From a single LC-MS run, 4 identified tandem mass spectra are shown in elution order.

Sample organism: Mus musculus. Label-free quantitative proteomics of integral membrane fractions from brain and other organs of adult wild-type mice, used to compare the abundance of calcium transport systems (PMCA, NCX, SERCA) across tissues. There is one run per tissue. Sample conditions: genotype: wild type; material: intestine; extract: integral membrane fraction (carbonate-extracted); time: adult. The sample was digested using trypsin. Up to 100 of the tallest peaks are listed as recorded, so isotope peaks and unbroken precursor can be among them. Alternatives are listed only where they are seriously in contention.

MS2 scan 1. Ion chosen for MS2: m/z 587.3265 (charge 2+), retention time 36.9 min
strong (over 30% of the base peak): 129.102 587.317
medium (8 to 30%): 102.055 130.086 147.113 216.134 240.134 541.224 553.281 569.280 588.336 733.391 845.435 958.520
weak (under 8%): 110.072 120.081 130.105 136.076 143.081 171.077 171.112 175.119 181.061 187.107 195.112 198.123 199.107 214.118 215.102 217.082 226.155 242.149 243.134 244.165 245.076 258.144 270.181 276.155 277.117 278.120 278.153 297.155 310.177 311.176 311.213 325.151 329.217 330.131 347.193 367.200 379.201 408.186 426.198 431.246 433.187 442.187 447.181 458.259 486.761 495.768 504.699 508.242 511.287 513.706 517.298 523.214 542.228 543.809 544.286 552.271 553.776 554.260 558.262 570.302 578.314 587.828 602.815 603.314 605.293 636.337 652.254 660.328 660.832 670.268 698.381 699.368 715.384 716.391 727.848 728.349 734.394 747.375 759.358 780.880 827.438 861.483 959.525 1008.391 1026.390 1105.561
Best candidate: SKLEQAGLAEK
Confidence in the match: very high, 99%
Elemental formula: C50H88N14O18 | Protein's organism: Mus musculus
Labelled peaks: y(1) = 147.11, y(2) = 276.16, y(3) = 347.19, y(5) = 517.30, y(7) = 716.39, y(8) = 845.44, y(9) = 958.52, y(10)++ = 543.81, b(2) = 216.13, b(3) = 329.22, b(4) = 458.26, y(1)-H2O = 129.10, y(1)-NH3 = 130.09, y(2)-H2O = 258.14, y(7)-H2O = 698.38, y(7)-NH3 = 699.37, b(2)-H2O = 198.12, b(2)-NH3 = 199.11, int AGL = 242.15, imm. E = 102.06, y(1)-H2O iso1 = 130.11, y(9) iso1 = 959.53

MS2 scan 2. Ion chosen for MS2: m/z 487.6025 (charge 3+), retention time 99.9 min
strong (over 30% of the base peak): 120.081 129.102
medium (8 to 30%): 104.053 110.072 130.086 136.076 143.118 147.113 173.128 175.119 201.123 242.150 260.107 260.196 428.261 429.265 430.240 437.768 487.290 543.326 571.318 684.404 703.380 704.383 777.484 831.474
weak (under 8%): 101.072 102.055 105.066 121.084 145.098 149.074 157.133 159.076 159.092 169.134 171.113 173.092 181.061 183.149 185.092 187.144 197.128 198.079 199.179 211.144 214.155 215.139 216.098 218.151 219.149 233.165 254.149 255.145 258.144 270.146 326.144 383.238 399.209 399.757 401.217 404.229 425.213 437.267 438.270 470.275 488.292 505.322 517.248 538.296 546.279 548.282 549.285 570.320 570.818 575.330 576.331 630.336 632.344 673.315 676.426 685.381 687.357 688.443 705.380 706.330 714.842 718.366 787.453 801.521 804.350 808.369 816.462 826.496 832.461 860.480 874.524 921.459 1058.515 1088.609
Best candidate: MQISGIFLTSHVK
Confidence in the match: very high, 99%
Elemental formula: C66H109N17O18S | Protein's organism: Mus musculus
Labelled peaks: y(1) = 147.11, y(3) = 383.24, y(4) = 470.28, y(5) = 571.32, y(6) = 684.40, y(7) = 831.47, y(10) = 1088.61, b(2) = 260.11, b(5) = 517.25, b(6) = 630.34, y(1)-H2O = 129.10, y(1)-NH3 = 130.09, int ISG = 258.14, int TSH = 326.14, int TSHV = 425.21, imm. Q = 101.07, imm. M = 104.05, imm. H = 110.07, imm. F = 120.08, imm. F iso1 = 121.08
Looks chimeric with: FKVFANGQHLFDFSHR, 4+, precursor 488.25. Ions: y(1) = 175.12, y(3) = 399.21, y(4) = 546.28, y(6) = 808.37, y(7) = 921.46, y(8) = 1058.52

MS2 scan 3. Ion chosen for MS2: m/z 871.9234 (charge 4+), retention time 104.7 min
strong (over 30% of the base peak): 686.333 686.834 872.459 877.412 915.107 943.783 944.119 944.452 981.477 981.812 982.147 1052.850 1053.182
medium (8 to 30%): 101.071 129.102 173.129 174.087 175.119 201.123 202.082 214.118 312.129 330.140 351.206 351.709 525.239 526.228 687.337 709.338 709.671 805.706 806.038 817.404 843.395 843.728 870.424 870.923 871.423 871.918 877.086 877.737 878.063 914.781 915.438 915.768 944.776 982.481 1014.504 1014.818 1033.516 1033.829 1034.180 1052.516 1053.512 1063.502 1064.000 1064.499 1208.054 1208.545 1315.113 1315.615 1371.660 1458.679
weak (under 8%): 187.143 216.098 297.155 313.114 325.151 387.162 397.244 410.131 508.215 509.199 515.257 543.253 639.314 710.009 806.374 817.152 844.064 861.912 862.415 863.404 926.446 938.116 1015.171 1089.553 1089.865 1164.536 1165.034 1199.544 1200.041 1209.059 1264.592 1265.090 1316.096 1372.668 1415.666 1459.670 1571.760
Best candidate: NSQGGVISITISSDWAEPRDPSNQEDVEAARR
Confidence in the match: very high, 98%
Elemental formula: C144H230N46O55 | Protein's organism: Mus musculus
Labelled peaks: y(1) = 175.12, y(6)++ = 351.21, y(12) = 1371.66, y(12)++ = 686.33, y(18)++ = 1063.50, y(18)+++ = 709.34, y(20)++ = 1164.54, y(21)++ = 1208.05, y(21)+++ = 805.71, y(22)++ = 1264.59, y(22)+++ = 843.40, y(23)++ = 1315.11, y(23)+++ = 877.09, y(24)+++ = 914.78, y(25)+++ = 943.78, y(26)+++ = 981.48, y(27)+++ = 1014.50, y(28)+++ = 1033.52, y(29)+++ = 1052.52, b(2) = 202.08, b(3) = 330.14, b(4) = 387.16, b(6) = 543.25, y(15)-NH3++ = 861.91, y(21)-NH3++ = 1199.54, b(3)-H2O = 312.13, b(3)-NH3 = 313.11, b(6)-H2O = 525.24, b(6)-NH3 = 526.23, b(7)-NH3 = 639.31, a(2) = 174.09, a(6) = 515.26, precursor++++ = 871.92, int IS-CO = 173.13, int IS = 201.12, int GGV = 214.12, int SQ = 216.10, imm. Q = 101.07, y(6)++ iso1 = 351.71, y(12)++ iso1 = 686.83, y(12)++ iso2 = 687.34, y(18)+++ iso1 = 709.67, y(18)+++ iso2 = 710.01, y(21)+++ iso1 = 806.04, y(21)+++ iso2 = 806.37, y(22)+++ iso1 = 843.73, y(22)+++ iso2 = 844.06, y(15)-NH3++ iso1 = 862.42, y(25)+++ iso1 = 944.12, y(25)+++ iso2 = 944.45, y(26)+++ iso1 = 981.81, y(26)+++ iso2 = 982.15, y(26)+++ iso3 = 982.48, y(29)+++ iso1 = 1052.85, y(29)+++ iso2 = 1053.18, y(29)+++ iso3 = 1053.51, y(18)++ iso1 = 1064.00, y(18)++ iso2 = 1064.50, y(20)++ iso1 = 1165.03, y(21)-NH3++ iso1 = 1200.04, y(22)++ iso1 = 1265.09, y(23)++ iso1 = 1315.62, y(12) iso1 = 1372.67

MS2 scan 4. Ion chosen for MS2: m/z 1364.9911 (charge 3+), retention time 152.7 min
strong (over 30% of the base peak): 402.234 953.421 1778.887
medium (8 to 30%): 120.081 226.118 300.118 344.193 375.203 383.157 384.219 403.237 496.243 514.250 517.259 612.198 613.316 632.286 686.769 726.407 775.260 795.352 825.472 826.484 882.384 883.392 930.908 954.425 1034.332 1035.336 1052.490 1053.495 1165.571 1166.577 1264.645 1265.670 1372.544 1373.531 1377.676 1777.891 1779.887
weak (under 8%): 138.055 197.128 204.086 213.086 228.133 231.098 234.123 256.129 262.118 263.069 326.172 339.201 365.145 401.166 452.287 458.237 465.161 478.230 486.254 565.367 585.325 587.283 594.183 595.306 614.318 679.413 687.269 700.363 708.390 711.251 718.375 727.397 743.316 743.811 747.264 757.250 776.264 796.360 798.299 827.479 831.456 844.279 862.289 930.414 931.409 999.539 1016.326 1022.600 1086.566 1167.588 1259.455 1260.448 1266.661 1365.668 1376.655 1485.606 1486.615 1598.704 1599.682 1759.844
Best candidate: DSFDM[Oxidation]YSGDPQLLLNFLTEIPDSTLVLVASYDDPGTK
Confidence in the match: very high, 99%
Elemental formula: C183H278N40O64S | Protein's organism: Mus musculus
Labelled peaks: y(4) = 402.23, y(5) = 517.26, y(6) = 632.29, y(7) = 795.35, y(8) = 882.38, y(9) = 953.42, y(10) = 1052.49, y(11) = 1165.57, y(12) = 1264.65, y(17) = 1777.89, b(4) = 465.16, b(5) = 612.20, b(6) = 775.26, b(7) = 862.29, b(9) = 1034.33, b(11) = 1259.46, b(12) = 1372.54, b(13) = 1485.61, b(14) = 1598.70, y(4)-H2O = 384.22, b(5)-H2O = 594.18, b(6)-H2O = 757.25, b(7)-H2O = 844.28, b(9)-H2O = 1016.33, a(6) = 747.26, int DP = 213.09, int PQ = 226.12, int LN = 228.13, int TE = 231.10, int NF-CO = 234.12, int PGT = 256.13, int NF = 262.12, int DM[Oxidation] = 263.07, int PDS = 300.12, int IPD = 326.17, int PQL = 339.20, int LNF = 375.20, int PDST = 401.17, int PQLL = 452.29, int PDSTL = 514.25, int PQLLL = 565.37, int PDSTLV = 613.32, int PQLLLN = 679.41, imm. F = 120.08, y(4) iso1 = 403.24, int PDSTLV iso1 = 614.32, b(6) iso1 = 776.26, y(7) iso1 = 796.36, y(8) iso1 = 883.39, y(9) iso1 = 954.43, b(9) iso1 = 1035.34, y(10) iso1 = 1053.50, y(11) iso1 = 1166.58, y(11) iso2 = 1167.59, b(11) iso1 = 1260.45, b(13) iso1 = 1486.62, y(17) iso1 = 1778.89, y(17) iso2 = 1779.89